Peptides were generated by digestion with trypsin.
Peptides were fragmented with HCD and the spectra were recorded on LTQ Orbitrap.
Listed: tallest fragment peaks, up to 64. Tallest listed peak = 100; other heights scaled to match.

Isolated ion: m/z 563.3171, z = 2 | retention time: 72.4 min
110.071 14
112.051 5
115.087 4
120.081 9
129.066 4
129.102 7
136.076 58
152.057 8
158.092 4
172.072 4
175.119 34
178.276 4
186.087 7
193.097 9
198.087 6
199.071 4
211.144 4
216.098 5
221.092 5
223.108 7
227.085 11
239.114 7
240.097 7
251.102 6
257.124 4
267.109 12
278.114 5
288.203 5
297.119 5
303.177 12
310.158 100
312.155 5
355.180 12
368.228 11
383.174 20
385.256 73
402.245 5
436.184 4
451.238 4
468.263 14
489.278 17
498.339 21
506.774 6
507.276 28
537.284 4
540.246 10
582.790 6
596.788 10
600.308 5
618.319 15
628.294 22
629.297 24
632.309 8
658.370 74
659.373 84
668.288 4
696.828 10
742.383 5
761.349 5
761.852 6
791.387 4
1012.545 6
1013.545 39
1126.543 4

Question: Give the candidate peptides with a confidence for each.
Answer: LK(+226.08)C(+57.02)LPLR (fairly high)

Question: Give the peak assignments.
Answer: 158.092 (y1-NH3) | 175.119 (y1) | 288.203 (y2) | 368.228 (y3-NH3) | 385.256 (y3) | 451.238 (b2-NH3) | 468.263 (b2) | 498.339 (y4) | 506.774 (y6++) | 628.294 (b3) | 658.370 (y5) | 1012.545 (y6)